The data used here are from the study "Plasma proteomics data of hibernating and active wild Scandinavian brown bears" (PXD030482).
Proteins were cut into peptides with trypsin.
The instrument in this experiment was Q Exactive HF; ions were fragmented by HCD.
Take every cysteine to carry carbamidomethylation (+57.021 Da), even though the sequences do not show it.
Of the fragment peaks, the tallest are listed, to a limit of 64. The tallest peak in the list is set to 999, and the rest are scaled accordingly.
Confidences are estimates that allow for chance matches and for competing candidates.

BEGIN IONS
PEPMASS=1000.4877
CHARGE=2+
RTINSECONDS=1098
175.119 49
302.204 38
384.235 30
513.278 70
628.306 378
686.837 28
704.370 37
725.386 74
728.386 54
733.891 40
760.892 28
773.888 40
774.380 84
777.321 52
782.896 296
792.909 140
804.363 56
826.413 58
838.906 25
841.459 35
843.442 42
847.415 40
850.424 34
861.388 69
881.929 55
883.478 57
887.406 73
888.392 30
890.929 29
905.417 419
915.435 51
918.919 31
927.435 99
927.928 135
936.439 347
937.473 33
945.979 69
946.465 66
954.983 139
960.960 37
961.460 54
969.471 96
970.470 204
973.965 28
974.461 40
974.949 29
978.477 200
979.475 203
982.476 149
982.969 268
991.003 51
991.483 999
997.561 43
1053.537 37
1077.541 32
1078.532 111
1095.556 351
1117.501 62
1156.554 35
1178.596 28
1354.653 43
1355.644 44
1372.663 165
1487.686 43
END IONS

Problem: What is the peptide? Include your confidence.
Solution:
  NLREDVRPDTPRDECK	0.99

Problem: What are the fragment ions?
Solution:
- 991.483: parent-H2O++
- 905.417: y7
- 628.306: b5
- 1095.556: b9
- 782.896: b13++
- 1372.663: y11
- 1078.532: b9-NH3
- 927.435: b15++
- 774.380: b13-NH3++
- 725.386: b12++
- 887.406: y7-H2O
- 513.278: b4
- 1117.501: y9
- 883.478: b7
- 804.363: y6
- 1355.644: y11-NH3
- 1487.686: y12
- 1354.653: y11-H2O
- 847.415: b14++
- 773.888: b13-H2O++
- 1077.541: b9-H2O
- 918.919: b15-NH3++
- 384.235: b3
- 888.392: y7-NH3
- 686.837: y11++
- 1178.596: b10-H2O
- 838.906: b14-NH3++

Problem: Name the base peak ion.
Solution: The identity of the m/z 991.483 peak is parent-H2O++: the whole peptide after loss of water.

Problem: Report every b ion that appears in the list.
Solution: b3, b4, b5, b7, b9, b12, b13, b14 and b15.

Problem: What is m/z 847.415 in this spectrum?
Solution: The identity of the m/z 847.415 peak is b14++: the first 14 residues (NLREDVRPDTPRDE), charge 2+.